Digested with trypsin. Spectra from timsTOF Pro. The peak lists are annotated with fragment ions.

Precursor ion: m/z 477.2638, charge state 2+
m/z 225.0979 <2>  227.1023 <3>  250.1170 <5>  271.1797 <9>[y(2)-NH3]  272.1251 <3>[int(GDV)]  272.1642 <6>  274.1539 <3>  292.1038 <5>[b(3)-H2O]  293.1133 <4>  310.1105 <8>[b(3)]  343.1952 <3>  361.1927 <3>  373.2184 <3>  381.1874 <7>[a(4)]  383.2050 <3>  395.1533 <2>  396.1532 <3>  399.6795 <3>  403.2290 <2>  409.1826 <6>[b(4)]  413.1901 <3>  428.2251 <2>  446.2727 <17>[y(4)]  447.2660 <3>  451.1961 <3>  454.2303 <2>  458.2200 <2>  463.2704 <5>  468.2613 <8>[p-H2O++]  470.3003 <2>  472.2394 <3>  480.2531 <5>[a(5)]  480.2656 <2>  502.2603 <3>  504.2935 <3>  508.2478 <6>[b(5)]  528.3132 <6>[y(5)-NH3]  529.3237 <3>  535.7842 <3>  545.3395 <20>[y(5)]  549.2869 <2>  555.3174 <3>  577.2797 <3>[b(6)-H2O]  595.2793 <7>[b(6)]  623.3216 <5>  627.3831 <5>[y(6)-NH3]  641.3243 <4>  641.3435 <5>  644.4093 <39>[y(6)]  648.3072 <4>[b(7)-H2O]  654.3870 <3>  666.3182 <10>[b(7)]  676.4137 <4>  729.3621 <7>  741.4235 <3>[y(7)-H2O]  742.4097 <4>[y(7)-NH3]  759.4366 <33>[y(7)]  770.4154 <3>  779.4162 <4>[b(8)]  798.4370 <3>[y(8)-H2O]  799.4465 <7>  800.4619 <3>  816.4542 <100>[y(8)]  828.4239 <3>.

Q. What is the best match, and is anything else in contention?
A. {"HGDVVSAIR": "99%"}